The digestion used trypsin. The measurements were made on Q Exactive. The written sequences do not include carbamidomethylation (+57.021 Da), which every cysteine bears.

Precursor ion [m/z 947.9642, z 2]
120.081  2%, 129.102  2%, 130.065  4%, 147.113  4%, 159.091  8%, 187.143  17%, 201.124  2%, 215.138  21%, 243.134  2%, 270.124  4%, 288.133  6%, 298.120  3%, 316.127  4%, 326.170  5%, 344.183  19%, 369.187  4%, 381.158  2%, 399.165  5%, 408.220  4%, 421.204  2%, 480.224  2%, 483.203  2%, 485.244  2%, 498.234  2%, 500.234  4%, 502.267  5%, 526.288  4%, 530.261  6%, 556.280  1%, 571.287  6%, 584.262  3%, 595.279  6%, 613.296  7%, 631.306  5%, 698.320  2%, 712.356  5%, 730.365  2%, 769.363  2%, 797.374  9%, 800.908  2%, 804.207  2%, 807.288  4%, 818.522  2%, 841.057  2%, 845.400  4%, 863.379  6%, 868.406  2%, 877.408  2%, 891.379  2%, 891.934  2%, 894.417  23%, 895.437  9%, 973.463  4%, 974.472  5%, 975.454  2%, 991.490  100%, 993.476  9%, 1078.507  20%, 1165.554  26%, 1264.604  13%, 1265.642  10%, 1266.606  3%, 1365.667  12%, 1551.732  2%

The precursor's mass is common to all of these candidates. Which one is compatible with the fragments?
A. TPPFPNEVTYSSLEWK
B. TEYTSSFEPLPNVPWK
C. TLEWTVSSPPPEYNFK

Choice C (TLEWTVSSPPPEYNFK). Count of matched b and y ions: 1 for A, 1 for B and 15 for C.

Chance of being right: 99%
Assigned peaks: 120.08 is immonium F, 129.10 is y1-H2O+, 147.11 is y1+, 159.09 is immonium W, 187.14 is a2+, 201.12 is internal TV, 215.14 is b2+, 243.13 is internal LE, 270.12 is internal WT-H2O, 288.13 is internal WT, 298.12 is internal EW-H2O, 316.13 is internal EW, 326.17 is b3-H2O+, 344.18 is b3+, 408.22 is y3+, 421.20 is internal PPPE, 502.27 is a4+, 530.26 is b4+, 571.29 is y4+, 613.30 is b5-H2O+, 631.31 is b5+, 712.36 is b6-H2O+, 730.37 is b6+, 797.37 is y6+, 877.41 is y7-NH3+, 973.46 is y8-H2O+, 974.47 is y8-NH3+, 991.49 is y8+, 1078.51 is y9+, 1165.55 is y10+, 1264.60 is y11+, 1365.67 is y12+, 1551.73 is y13+